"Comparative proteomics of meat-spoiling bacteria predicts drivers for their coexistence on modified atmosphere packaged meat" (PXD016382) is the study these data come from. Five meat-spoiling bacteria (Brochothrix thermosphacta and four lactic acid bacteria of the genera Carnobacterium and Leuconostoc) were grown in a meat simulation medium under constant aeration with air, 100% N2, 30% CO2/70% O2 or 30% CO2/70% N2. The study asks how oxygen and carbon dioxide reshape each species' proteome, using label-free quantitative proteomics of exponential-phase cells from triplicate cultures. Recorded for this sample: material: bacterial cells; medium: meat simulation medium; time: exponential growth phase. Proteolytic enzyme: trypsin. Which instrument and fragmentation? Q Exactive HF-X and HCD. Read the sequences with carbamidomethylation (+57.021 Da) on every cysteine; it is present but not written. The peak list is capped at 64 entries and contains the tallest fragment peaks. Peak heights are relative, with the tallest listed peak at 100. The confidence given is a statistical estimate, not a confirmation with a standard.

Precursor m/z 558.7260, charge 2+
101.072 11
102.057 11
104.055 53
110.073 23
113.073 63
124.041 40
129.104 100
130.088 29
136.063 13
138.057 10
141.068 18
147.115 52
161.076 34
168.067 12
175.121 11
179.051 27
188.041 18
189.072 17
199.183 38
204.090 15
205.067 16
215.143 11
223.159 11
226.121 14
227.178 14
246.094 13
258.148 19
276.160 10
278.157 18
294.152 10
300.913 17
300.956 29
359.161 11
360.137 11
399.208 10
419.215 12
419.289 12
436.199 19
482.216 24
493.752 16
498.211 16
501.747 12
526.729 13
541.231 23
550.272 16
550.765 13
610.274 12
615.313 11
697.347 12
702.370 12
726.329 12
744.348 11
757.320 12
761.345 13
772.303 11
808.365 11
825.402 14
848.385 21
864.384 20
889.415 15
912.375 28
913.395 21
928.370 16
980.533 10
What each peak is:
* 101.072 = Imm-Q
* 104.055 = Imm-M
* 129.104 = y1-H2O
* 130.088 = y1-NH3
* 147.115 = y1
* 161.076 = a2
* 189.072 = b2
* 246.094 = b3
* 294.152 = y2
* 360.137 = b4
* 482.216 = y4
* 526.729 = precursor-CH4SO(2+)
* 610.274 = y5
* 757.320 = y6
* 864.384 = y8-CH4SO
* 928.370 = y8
Putative peptide: GMGNM[Oxidation]QGMM[Oxidation]K
Match probability: 55%
Could also be: GMGNM[Oxidation]QGM[Oxidation]MK - 40%